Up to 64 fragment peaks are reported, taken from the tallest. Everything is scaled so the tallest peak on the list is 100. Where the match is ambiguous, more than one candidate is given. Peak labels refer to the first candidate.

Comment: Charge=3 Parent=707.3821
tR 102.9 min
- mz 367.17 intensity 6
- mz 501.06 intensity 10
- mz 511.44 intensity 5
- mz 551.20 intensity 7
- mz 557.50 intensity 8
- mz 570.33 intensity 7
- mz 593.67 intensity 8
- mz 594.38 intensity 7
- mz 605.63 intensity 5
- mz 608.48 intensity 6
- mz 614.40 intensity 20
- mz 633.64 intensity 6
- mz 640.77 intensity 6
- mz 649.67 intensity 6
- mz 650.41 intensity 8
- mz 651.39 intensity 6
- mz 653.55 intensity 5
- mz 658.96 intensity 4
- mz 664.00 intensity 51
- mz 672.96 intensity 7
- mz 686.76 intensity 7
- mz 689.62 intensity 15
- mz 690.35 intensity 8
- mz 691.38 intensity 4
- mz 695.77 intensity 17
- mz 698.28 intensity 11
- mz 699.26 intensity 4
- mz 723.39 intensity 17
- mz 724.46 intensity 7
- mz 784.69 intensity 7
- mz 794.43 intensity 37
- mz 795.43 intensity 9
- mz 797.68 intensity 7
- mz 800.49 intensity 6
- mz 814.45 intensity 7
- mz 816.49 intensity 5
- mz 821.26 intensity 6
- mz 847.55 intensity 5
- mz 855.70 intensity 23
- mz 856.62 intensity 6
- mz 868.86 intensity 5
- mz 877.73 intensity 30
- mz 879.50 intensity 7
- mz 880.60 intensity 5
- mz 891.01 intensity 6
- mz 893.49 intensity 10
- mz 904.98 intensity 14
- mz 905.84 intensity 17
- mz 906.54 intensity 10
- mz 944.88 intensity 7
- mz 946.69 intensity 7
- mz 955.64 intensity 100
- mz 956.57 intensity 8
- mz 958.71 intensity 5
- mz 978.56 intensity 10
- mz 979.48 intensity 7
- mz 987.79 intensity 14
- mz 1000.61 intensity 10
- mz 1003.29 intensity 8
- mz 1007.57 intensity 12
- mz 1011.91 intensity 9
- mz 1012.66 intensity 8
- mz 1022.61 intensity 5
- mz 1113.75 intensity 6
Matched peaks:
* 367.17 = y3
* 608.48 = y5
* 723.39 = y6
* 794.43 = y7
* 893.49 = y8
* 1007.57 = y9
* 570.33 = b6
* 1000.61 = b10
* 501.06 = b10++
* 1113.75 = b11
* 557.50 = b11++
* 614.40 = b12++
* 664.00 = b13++
* 877.73 = b17++
* 905.84 = b18++
* 987.79 = b19++
* 978.56 = b19-H2O++
* 724.46 = y6 iso1
* 795.43 = y7 iso1
Call: RGISGVTLTDINVADQLGYK
Estimated probability: 0.99
Competing matches: -
Formula: C92H154N26O31
Bonds covered: 10 of 19
Taxon: Staphylococcus aureus
Observed mass: 2119.124 Da
Order taken from the database: R1-V6, T7-D10, Q16-L17

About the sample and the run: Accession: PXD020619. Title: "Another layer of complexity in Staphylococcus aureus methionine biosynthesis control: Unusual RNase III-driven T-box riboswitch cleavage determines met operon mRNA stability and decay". The biological material was derived from Staphylococcus aureus subsp. aureus str. Newman. The protease used was trypsin. Ions fragmented via CID. Fragments were measured at unit resolution, so match them within 0.5 m/z.